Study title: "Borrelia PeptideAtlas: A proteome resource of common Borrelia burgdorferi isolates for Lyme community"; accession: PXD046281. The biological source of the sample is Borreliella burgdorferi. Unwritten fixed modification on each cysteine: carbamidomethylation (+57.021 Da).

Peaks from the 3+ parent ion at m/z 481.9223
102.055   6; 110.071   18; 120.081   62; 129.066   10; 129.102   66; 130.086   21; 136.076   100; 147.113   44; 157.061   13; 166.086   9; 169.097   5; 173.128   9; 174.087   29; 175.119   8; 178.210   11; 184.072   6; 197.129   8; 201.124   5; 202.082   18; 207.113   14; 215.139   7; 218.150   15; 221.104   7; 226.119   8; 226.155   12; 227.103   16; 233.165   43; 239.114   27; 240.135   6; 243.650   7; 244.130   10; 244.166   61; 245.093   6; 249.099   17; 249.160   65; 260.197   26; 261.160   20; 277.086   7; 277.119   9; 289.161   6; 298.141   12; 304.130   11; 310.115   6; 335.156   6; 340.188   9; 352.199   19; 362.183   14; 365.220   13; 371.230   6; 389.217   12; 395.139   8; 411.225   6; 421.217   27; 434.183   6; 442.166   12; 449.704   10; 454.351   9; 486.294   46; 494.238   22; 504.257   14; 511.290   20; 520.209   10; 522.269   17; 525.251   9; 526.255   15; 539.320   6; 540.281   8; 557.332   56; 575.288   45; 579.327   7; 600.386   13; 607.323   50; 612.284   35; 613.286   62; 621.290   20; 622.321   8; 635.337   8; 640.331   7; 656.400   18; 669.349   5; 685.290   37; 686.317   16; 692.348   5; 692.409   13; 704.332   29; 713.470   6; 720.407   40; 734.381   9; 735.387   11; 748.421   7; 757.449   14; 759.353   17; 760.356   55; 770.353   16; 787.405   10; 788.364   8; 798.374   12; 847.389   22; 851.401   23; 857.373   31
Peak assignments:
* 147.113 = y1+
* 260.197 = y2+
* 486.294 = y4+
* 243.650 = y4++
* 557.332 = y5+
* 656.400 = y6+
* 757.449 = y7+
* 239.114 = b2+
* 352.199 = b3+
* 540.281 = b5+
* 788.364 = b7+
* 129.102 = y1-H2O+
* 130.086 = y1-NH3+
* 371.230 = y3-H2O+
* 539.320 = y5-H2O+
* 221.104 = b2-H2O+
* 421.217 = b4-H2O+
* 522.269 = b5-H2O+
* 335.156 = b6-H2O++
* 770.353 = b7-H2O+
* 298.141 = internal-APE
* 340.188 = internal-PEL
* 411.225 = internal-APEL
* 102.055 = imm E
* 110.071 = imm H
Top candidate: THISTM[Oxidation]TVAPELK (0.99)
Modified residues: oxidation on M6
Chemical formula: C62H106N16O21S
Theoretical neutral mass: 1442.7439 Da
Share of listed intensity explained: 26%
Cleavages seen: 9 of 12
Neutral mass: 1442.745 Da